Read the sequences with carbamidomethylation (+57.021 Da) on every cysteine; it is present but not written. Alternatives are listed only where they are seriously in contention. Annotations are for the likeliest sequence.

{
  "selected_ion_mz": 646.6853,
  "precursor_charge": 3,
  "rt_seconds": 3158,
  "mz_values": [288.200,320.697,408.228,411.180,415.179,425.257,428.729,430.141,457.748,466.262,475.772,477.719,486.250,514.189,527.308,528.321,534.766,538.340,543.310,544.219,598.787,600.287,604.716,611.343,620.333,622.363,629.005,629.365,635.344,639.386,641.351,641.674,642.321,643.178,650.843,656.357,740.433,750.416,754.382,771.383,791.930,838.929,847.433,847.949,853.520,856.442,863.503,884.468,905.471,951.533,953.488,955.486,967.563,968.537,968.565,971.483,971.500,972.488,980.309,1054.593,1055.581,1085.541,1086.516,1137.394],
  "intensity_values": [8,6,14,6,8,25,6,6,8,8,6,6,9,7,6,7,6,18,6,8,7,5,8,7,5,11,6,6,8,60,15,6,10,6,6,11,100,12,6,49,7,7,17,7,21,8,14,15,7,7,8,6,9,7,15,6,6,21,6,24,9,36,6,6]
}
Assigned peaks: 288.20 y2 | 425.26 y3 | 538.34 y4 | 639.39 y5 | 740.43 y6 | 853.52 y7 | 967.56 y8 | 1054.59 y9 | 905.47 y16^2 | 527.31 b5 | 656.36 b6 | 771.38 b7 | 884.47 b8 | 971.50 b9 | 486.25 b9^2 | 1085.54 b10 | 408.23 y3-17 | 622.36 y5-17 | 475.77 y8-17^2 | 847.43 y15-17^2 | 953.49 b9-18 | 534.77 b10-17^2 | 415.18 int(GLED)
Match: KVEGLEDLSNLTTLHLR, probability 99%
Mods: none
Formula: C84H144N24O28
Mass error: -12.4 ppm
Intensity explained: 60%
Bonds covered: 12 of 16
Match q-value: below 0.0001
Observed mass: 1937.034 Da
Residues the ladder does not order: V2-L5, L16-R17

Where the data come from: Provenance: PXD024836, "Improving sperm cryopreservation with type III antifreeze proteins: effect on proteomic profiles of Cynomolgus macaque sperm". Conditions of this sample: organism: Macaca fascicularis; material: sperm. Cleaved with trypsin. Mass spectrometer: timsTOF Pro.